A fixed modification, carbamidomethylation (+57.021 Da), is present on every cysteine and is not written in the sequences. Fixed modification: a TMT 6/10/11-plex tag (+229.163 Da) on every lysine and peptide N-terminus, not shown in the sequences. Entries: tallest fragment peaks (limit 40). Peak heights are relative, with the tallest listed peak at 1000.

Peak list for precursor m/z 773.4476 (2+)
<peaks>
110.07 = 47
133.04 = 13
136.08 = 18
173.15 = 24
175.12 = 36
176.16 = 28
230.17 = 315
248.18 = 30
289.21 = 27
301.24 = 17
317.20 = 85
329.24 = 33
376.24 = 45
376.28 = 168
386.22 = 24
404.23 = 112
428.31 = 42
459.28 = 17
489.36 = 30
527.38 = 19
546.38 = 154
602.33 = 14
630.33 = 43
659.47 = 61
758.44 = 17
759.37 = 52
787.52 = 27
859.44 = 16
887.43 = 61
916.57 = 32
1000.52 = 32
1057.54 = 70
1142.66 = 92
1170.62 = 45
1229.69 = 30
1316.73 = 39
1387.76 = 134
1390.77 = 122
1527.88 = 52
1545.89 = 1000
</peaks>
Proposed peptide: SSPEEQLGIK - 0.99
Mods: only the fixed ones; Formula: C62[13C]8H118N14[15N]2O22; Monoisotopic mass: 1544.8816 Da; Explained intensity: 79%; Bond coverage: 8 of 9; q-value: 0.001; From protein: E3 ubiquitin-protein ligase LNX (LNX1, Q8TBB1); Measured neutral mass: 1544.881 Da; Order not fixed by the main ion series: P3-E4
Peak labels:
<peaks>
110.07 = 47 none
133.04 = 13 none
136.08 = 18 none
173.15 = 24 none
175.12 = 36 none
176.16 = 28 none
230.17 = 315 tag ion
248.18 = 30 none
289.21 = 27 a1
301.24 = 17 none
317.20 = 85 b1
329.24 = 33 none
376.24 = 45 a2
376.28 = 168 y1
386.22 = 24 b2-H2O
404.23 = 112 b2
428.31 = 42 none
459.28 = 17 none
489.36 = 30 y2
527.38 = 19 none
546.38 = 154 y3
602.33 = 14 a4
630.33 = 43 b4
659.47 = 61 y4
758.44 = 17 none
759.37 = 52 b5
787.52 = 27 y5
859.44 = 16 a6
887.43 = 61 b6
916.57 = 32 y6
1000.52 = 32 b7
1057.54 = 70 b8
1142.66 = 92 y8
1170.62 = 45 b9
1229.69 = 30 y9
1316.73 = 39 none
1387.76 = 134 none
1390.77 = 122 none
1527.88 = 52 none
1545.89 = 1000 p
</peaks>

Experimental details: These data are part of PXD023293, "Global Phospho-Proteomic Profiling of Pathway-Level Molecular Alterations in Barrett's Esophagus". The origin of the sample is Homo sapiens. Sample details: material: esophageal biopsy; multiplexed: Barrett's esophagus, paired adjacent normal and non-Barrett's control biopsies. Peptides were generated by digestion with trypsin. Data were collected on Q Exactive HF-X. Fragment m/z values are singly charged equivalents where a charge could be assigned, and as recorded otherwise.